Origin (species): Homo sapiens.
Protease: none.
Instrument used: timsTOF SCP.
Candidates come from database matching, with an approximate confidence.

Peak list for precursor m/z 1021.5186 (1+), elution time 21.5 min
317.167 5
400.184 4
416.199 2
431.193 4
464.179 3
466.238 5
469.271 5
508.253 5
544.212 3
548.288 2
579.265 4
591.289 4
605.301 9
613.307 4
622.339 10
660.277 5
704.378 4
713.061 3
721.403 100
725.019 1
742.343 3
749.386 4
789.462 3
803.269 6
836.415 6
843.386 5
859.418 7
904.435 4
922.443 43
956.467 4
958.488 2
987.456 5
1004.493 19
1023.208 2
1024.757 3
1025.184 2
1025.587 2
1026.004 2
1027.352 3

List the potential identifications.
1. GQDVGRYQV: almost certain

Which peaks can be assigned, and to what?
{"b4": 400.18, "y4-NH3": 548.29, "y5-NH3": 605.30, "b6": 613.31, "y5": 622.34, "y6-NH3": 704.38, "y6": 721.40, "y7": 836.42, "b8": 904.44, "precursor-NH3": 1004.49}

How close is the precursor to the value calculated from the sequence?
Taking 1021.5061 as the calculated m/z, the error equals +12.2 ppm.

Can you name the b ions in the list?
b4, b6 and b8.

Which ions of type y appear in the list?
y5, y6 and y7.

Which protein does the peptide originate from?
Translocon-associated protein subunit delta (SSR4, P51571), residues 80 to 88.